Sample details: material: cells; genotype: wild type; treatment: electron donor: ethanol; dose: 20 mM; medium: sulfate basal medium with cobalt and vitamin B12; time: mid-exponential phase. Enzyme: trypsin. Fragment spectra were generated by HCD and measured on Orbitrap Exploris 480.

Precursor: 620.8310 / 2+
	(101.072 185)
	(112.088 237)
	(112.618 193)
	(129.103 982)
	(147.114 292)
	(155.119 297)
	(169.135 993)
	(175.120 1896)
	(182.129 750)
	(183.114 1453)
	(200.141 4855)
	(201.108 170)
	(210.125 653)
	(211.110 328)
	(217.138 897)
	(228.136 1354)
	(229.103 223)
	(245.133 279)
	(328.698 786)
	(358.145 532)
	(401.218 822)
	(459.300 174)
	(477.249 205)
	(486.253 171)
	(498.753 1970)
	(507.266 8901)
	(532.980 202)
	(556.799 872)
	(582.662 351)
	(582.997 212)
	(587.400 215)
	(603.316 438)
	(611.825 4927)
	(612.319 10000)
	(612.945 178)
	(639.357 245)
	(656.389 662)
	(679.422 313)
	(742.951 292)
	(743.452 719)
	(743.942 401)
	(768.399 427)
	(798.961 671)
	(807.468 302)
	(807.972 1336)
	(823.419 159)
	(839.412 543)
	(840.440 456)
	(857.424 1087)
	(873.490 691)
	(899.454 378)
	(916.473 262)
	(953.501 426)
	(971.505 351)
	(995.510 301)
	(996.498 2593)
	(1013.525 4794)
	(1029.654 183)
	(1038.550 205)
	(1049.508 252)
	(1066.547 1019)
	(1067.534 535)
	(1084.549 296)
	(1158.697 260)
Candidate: QVPMEVRPER
Probability correct: 99%
Modifications: none
Molecular formula: C52H89N17O16S
Monoisotopic mass: 1239.6394 Da
Precursor mass error: +6.5 ppm
Bonds covered: 6 of 9
Protein: Small ribosomal subunit protein uS7 (rpsG, A0A4P6HMJ3)
Protein positions: 86-95
Measured neutral mass: 1239.647 Da
Peptide ends: one end was not made by the enzyme
Order not fixed by the main ion series: M4-E5, V6-R7, P8-E9
Explained peaks: a1 (101.07), imm R-NH3 (112.09), y1 (175.12), a2 (200.14), internal-PM-CO (201.11), b2-H2O (210.13), b2-NH3 (211.11), b2 (228.14), internal-PM (229.10), y5++ (328.70), internal-PME (358.15), y3 (401.22), y8-NH3++ (498.75), y8++ (507.27), y9++ (556.80), precursor-H2O++ (611.83), precursor-NH3++ (612.32), y5-NH3 (639.36), y5 (656.39), y6-NH3 (768.40), b7-NH3 (823.42), b7 (840.44), y7-NH3 (899.45), y7 (916.47), y8-H2O (995.51), y8-NH3 (996.50), y8 (1013.53), a9 (1038.55), b9-NH3 (1049.51), b9 (1066.55)